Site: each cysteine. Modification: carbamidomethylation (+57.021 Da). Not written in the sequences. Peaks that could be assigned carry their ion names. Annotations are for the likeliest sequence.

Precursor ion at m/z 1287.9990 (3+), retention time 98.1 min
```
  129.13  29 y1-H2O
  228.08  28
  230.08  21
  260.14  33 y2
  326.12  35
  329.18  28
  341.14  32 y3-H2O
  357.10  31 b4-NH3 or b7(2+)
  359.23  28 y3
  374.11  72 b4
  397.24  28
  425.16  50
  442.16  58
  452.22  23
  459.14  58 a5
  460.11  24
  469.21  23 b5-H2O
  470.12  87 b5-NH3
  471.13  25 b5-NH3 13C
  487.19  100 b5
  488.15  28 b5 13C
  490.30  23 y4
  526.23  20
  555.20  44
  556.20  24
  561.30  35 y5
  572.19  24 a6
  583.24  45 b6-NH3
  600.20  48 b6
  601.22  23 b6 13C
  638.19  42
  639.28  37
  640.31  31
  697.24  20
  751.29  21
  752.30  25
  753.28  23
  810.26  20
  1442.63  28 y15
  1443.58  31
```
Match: SGDNIILNMPNNVTFDSSSATLKPAGANTLTGVAMVLK
Est. probability: 60%

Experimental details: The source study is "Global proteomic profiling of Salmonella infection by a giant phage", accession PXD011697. The origin of the sample is Salmonella phage SPN3US. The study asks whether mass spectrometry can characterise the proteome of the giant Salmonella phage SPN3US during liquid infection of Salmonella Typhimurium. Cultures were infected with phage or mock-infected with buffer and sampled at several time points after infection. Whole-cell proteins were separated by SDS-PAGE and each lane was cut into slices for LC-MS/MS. Conditions of this sample: material: cells; medium: M9CA medium with glucose. The proteins had been digested by trypsin. The experiment used Orbitrap Fusion Lumos as its mass spectrometer. Fragment masses are of low resolution, good to about 0.5 m/z.